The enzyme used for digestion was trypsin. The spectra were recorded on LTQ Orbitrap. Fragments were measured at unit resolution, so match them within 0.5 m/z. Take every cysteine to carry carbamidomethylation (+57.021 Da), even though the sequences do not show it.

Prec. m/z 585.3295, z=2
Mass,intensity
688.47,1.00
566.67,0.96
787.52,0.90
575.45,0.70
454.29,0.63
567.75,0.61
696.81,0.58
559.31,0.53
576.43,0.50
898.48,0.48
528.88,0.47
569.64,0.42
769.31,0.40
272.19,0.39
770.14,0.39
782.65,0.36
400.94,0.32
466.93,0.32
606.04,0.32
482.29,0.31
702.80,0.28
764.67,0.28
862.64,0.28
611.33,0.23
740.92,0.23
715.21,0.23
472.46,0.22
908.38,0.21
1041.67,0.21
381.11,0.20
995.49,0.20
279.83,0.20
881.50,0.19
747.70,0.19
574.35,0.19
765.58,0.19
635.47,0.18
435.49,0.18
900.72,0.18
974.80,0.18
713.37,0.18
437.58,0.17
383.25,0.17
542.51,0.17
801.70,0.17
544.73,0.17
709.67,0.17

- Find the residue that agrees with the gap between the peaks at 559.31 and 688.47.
  Subtraction gives 129.16, which matches the residue mass of glutamate (E) (129.04).

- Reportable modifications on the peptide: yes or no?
  None.

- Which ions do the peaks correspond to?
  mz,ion
272.19,y2
383.25,b4
482.29,b5
559.31,y5
611.33,b6
688.47,y6
769.31,b8
787.52,y7
898.48,b9
995.49,b10

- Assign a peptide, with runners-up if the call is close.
  VGLLVESAEPR, probability 99%

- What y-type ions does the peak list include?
  y2, y5, y6 and y7.

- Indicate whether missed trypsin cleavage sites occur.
  No, none.

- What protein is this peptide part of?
  Glutamate synthase 1 [NADH], chloroplastic (Os01g0681900, Q0JKD0), residues 766 to 776; number of other genes with the same peptide: 1.

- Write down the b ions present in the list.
  b4, b5, b6, b8, b9 and b10.